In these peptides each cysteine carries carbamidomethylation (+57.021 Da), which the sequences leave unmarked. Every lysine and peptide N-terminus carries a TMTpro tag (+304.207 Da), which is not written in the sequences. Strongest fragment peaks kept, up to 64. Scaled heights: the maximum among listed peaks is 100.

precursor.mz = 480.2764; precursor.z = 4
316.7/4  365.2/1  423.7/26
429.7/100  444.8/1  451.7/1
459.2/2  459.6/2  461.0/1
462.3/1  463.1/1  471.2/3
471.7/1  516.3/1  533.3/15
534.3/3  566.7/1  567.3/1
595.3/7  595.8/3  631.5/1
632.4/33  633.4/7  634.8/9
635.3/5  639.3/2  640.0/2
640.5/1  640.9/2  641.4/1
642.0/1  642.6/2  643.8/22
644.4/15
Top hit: LDVPGTELAGVHHLR (fairly high)
Modifications: only the fixed ones
Elemental formula: C79[13C]7H141N23[15N]2O24
Precursor error: +0.4 ppm
Intensity explained: 79%
Bonds covered: 3 of 14
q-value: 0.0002
Protein's organism: Streptomyces formicae
Neutral mass: 1917.076 Da
Peak identities:
y11²⁺ 595.3
y12²⁺ 643.8
y12³⁺ 429.7
b2 533.3
b3 632.4
y12-H2O²⁺ 634.8
y12-H2O³⁺ 423.7
b2 M+1 534.3
b3 M+1 633.4

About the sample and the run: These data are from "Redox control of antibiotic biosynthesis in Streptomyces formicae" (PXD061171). The sample under study is from Streptomyces formicae. Proteolysis: trypsin. Spectra were acquired by CID fragmentation; the instrument was Orbitrap Eclipse. Fragment masses are of low resolution, good to about 0.5 m/z.